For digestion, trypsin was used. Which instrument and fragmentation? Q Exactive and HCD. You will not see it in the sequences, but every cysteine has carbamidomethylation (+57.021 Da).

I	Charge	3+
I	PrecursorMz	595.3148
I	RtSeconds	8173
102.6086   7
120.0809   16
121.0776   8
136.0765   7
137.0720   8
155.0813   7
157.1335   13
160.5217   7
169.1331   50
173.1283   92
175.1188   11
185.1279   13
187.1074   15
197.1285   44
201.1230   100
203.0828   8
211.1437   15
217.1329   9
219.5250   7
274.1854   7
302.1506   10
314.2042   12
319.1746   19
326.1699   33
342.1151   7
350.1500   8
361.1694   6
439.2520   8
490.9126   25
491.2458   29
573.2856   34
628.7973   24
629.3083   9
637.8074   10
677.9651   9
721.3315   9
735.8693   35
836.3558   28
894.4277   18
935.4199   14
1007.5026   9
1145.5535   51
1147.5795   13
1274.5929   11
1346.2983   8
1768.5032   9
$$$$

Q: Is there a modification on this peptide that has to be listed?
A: No reportable modification.

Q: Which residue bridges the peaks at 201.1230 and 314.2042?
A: For a gap of 113.0812, the match is leucine or isoleucine (L/I), with residue mass 113.0841.

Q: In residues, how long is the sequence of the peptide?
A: 15 residues in total.

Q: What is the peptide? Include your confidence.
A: SLLPVEPLVDECEKR (high, 99%)

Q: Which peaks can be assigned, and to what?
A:
* 201.1230 = b2
* 173.1283 = a2
* 1145.5535 = y9
* 169.1331 = int. PV-28
* 197.1285 = int. PV
* 735.8693 = y12^2+
* 573.2856 = y9^2+
* 326.1699 = int. PVE
* 491.2458 = y12^3+ iso1
* 836.3558 = y6
* 490.9126 = y12^3+
* 628.7973 = y10-18^2+
* 211.1437 = int. LP
* 935.4199 = y7
* 314.2042 = b3
* 175.1188 = y1
* 1274.5929 = y10
* 637.8074 = y10^2+
* 721.3315 = y5
* 439.2520 = int. LPVE
* 361.1694 = y5^2+